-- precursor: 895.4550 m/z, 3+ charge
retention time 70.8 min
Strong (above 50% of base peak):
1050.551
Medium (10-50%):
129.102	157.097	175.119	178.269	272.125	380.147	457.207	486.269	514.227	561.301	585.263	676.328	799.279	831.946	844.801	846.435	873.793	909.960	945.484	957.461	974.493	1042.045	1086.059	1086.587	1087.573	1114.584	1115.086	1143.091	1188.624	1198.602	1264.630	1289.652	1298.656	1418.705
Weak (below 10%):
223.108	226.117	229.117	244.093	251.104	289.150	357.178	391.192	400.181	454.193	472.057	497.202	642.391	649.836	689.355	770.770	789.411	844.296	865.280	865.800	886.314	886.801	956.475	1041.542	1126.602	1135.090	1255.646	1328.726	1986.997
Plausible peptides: {"(+43.01)-LDQGGAPLAGTNKETTIQGLDGLSER": "strong"}
Chemical formula: C111H186N34O43
Cleavages seen: 18 of 25
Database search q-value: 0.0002
Neutral mass: 2683.343 Da
Residues whose order the peaks leave open: P7-L8, G10-K13, E14-T15, G22-L23, S24-E25
Labelled peaks:
  1050.551 y20++
  846.435 y8+
  1143.091 y23++
  561.301 y5+
  514.227 b5+
  974.493 y9+
  1115.086 y22++ 13C
  157.097 b1+
  457.207 b4+
  676.328 y6+
  129.102 a1+
  945.484 y18++
  1042.045 y20-NH3++
  486.269 y4-H2O+
  909.960 y17++
  1188.624 y11+
  1087.573 y10+
  1086.059 y21++
  1198.602 y24-NH3++
  272.125 b2+
  1264.630 y25++
  1418.705 y13+
  1114.584 y22++
  175.119 y1+
  585.263 b6+
  957.461 y9-NH3+
  244.093 int(DQ)
  789.411 y7+
  400.181 b3+
  229.117 int(LD)
  391.192 y3+
  497.202 b5-NH3+
  226.117 int(GAP)
  1041.542 y20-H2O++
  956.475 y9-H2O+

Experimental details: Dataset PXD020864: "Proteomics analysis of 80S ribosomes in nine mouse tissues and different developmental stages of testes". The sample originates from Mus musculus. The sample: material: kidney; time: adult; extract: 80S ribosome (monosome) proteins. Peptides were generated by digestion with trypsin. Instrument: Orbitrap Fusion Lumos; fragmentation: HCD.